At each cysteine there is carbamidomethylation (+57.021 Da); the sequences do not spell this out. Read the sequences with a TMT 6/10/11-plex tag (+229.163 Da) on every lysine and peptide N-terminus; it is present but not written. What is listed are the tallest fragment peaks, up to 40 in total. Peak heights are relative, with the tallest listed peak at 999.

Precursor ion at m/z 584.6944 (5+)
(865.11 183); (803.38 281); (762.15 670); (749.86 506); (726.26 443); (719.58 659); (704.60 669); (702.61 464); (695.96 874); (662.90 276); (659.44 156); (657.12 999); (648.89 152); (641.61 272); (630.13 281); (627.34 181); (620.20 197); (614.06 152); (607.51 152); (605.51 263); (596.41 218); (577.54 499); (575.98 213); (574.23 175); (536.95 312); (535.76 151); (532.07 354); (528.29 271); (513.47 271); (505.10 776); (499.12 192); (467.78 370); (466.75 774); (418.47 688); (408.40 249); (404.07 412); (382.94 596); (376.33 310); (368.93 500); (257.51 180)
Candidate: VLQGHAVQETDDTSHQEAACHK [0.99]
Modifications: only the fixed ones
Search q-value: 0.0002
Measured neutral mass: 2918.436 Da
Termini: one end was not made by the enzyme
Peak annotations: 376.33 [y_1] | 513.47 [y_2] | 257.51 [y_2(2+)] | 408.40 [y_5(2+)] | 536.95 [y_7(2+)] | 605.51 [y_8(2+)] | 648.89 [y_9(2+)] | 505.10 [y_11(3+)] | 865.11 [y_13(2+)] | 620.20 [y_14(3+)] | 662.90 [y_15(3+)] | 719.58 [y_17(3+)] | 627.34 [b_4] | 382.94 [b_5(2+)] | 418.47 [b_6(2+)] | 532.07 [b_8(2+)] | 596.41 [b_9(2+)] | 704.60 [b_11(2+)] | 762.15 [b_12(2+)] | 659.44 [b_16(3+)] | 702.61 [b_17(3+)] | 749.86 [b_19(3+)] | 726.26 [b_18(3+) or y_4-H2O] | 803.38 [b_13-H2O(2+) or b_20(3+)]

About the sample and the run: Source organism: Mus musculus. Proteins were cut into peptides with trypsin. Acquired with CID fragmentation. Fragment masses are of low resolution, good to about 0.5 m/z.